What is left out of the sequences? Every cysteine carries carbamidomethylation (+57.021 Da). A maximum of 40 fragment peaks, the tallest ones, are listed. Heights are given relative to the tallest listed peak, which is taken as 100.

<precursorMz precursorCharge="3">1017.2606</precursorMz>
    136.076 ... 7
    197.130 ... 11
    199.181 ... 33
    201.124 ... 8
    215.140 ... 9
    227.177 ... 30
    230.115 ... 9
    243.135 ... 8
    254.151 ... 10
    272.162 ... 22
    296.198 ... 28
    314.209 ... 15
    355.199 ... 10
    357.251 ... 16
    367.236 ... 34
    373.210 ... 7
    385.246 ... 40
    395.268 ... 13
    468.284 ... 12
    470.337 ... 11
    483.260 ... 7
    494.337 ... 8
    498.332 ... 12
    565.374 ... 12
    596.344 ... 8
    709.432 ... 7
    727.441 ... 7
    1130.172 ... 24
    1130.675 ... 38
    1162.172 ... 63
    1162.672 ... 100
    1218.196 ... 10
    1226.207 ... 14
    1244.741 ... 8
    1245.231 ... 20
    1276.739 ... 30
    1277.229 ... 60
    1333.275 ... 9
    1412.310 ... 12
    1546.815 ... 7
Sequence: ILSAITQPVVVVAIVGLYRTGKSYLM[+15.9949]NK
Match probability: 90%
Formula: C140H237N35O38S | Calculated mass: 3048.7409 Da | Mass error: +6.2 ppm | Cleavages seen: 7 of 27
Ions assigned:
- 1546.82: y13
- 1162.17: y21++
- 1226.21: y22++
- 1276.74: y23++
- 1333.28: y24++
- 1412.31: y26++
- 227.18: b2
- 314.21: b3
- 385.25: b4
- 498.33: b5
- 727.44: b7
- 1130.17: y21-CH4SO++
- 296.20: b3-H2O
- 367.24: b4-H2O
- 709.43: b7-H2O
- 199.18: a2
- 357.25: a4
- 470.34: a5
- 197.13: internal PV
- 201.12: internal LS
- 215.14: internal IT
- 230.12: internal TQ
- 254.15: internal LSA-H2O
- 272.16: internal LSA
- 373.21: internal SAIT
- 395.27: internal PVVV
- 494.34: internal PVVVV
- 565.37: internal PVVVVA
- 136.08: Imm-Y
- 1130.68: y21-CH4SO++ 13C
- 1162.67: y21++ 13C
- 1277.23: y23++ 13C

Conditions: The sample is from Homo sapiens. For these spectra the fragmentation method was HCD.